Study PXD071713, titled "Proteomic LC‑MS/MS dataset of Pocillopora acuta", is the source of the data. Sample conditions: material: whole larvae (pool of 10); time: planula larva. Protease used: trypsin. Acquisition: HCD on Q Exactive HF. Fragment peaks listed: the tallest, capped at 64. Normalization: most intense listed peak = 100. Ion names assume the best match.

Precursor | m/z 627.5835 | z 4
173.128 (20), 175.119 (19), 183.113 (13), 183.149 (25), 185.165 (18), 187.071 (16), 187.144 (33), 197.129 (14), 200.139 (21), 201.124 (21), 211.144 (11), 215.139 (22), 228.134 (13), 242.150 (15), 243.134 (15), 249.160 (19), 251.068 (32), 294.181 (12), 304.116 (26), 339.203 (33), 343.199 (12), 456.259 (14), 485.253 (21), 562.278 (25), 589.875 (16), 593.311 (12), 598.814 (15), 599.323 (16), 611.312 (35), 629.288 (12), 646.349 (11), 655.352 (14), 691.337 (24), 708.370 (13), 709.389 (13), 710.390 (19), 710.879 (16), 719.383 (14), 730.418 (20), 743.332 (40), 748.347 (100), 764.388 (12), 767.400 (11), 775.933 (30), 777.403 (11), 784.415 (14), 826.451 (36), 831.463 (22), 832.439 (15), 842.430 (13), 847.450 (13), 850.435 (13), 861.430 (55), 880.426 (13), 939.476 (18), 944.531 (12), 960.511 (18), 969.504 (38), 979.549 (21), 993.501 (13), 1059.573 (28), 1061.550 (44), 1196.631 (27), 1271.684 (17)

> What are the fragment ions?
730.418 (y7), 831.463 (y8 +T), 944.531 (y9 +L), 1059.573 (y10 +D), 1196.631 (y11 +H), 598.814 (y11²⁺), 655.352 (y12²⁺ +I), 719.383 (y13²⁺ +Q), 775.933 (y14²⁺ +I), 826.451 (y15²⁺ +T), 1061.550 (y19²⁺), 200.139 (b2 +AK), 629.288 (b6), 743.332 (b7 +N), 593.311 (b16³⁺), 646.349 (y12-H2O²⁺), 710.390 (y13-H2O²⁺), 710.879 (y13-NH3²⁺), 183.113 (b2-NH3), 343.199 (TIQ internal)

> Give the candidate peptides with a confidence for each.
AKADQDNLTIQIHDLTGEVQAVK
Assignment confidence: near certain

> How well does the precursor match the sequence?
The error is +0.9 ppm relative to the theoretical m/z of 627.5830.